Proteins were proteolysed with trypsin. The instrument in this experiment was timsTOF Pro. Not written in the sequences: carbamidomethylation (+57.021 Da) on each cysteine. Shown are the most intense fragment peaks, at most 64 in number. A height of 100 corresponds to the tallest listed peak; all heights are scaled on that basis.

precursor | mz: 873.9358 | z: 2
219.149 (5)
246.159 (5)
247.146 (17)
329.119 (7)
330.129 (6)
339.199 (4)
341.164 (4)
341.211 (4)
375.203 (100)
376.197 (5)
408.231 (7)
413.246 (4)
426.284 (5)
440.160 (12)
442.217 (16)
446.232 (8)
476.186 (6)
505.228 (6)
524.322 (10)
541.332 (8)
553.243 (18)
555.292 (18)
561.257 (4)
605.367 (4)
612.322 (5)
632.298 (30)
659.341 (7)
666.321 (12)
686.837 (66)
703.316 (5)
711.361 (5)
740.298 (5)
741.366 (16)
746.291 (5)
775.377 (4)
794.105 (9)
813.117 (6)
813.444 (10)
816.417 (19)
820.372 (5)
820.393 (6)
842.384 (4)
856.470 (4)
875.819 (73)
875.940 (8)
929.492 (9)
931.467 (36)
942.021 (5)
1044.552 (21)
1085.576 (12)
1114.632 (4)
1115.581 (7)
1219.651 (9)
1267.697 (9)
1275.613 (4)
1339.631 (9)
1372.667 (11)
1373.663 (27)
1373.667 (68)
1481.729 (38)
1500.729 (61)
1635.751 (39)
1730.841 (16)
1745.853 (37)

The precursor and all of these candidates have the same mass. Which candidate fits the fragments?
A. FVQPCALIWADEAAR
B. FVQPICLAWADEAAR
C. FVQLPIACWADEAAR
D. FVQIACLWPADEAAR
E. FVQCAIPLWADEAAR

Best fit: A
The matched b and y ions number 16 for A, 12 for B, 11 for C, 10 for D and 13 for E.

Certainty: 99%
Peak labels:
- y2, 246.159
- y4, 446.232
- y5, 561.257
- y8, 931.467
- y9, 1044.552
- y11, 1275.613
- y12, 1372.667
- y12²⁺, 686.837
- y13, 1500.729
- b2, 247.146
- b3, 375.203
- b5, 632.298
- b6, 703.316
- b7, 816.417
- b8, 929.492
- b9, 1115.581
- a2, 219.149